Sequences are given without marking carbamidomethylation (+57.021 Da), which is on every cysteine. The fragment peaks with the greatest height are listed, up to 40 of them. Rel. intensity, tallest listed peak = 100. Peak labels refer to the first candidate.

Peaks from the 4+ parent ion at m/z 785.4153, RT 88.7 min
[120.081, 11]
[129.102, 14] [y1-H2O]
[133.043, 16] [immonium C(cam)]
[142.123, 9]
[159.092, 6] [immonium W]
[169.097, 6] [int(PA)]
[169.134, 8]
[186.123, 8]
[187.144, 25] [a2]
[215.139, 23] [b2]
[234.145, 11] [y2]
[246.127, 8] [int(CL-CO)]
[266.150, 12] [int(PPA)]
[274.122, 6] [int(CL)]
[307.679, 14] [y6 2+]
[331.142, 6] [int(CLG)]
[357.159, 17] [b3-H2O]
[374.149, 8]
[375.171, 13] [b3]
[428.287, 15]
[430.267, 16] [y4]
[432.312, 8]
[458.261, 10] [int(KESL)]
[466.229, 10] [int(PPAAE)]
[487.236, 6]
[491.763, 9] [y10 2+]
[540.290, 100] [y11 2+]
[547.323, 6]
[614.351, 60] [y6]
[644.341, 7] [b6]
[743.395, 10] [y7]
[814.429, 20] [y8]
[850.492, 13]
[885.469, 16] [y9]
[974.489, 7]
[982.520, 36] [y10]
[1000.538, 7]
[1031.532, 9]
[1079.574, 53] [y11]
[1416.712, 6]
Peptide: LTCLGVWLDKVADMKESLPPAAEPSPVSK (confidence 0.90)
Modifications: only the fixed ones
Elemental formula: C140H228N34O43S2
Calculated mass: 3137.6141 Da
Mass error: +5.7 ppm
Bond coverage: 11 of 28
From protein: p21-activated protein kinase-interacting protein 1 (PAK1IP1, Q9NWT1)
Residues: 296-324
Taxon: Homo sapiens
Precursor neutral mass: 3137.632 Da
Order not shown by the fragments: L1-T2, L4-V6, W7-L18, P24-S25, P26-V27, S28-K29

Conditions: Species sampled: Homo sapiens. Recorded for this sample: extract: whole proteome; method: triplex SILAC (light/medium/heavy), basic reversed-phase fractionation, Q Exactive; silac mix: light DMSO, medium lenalidomide 1 uM, heavy lenalidomide 10 uM; fraction: 05. Proteolytic enzyme: trypsin. Tandem mass spectra were obtained by HCD.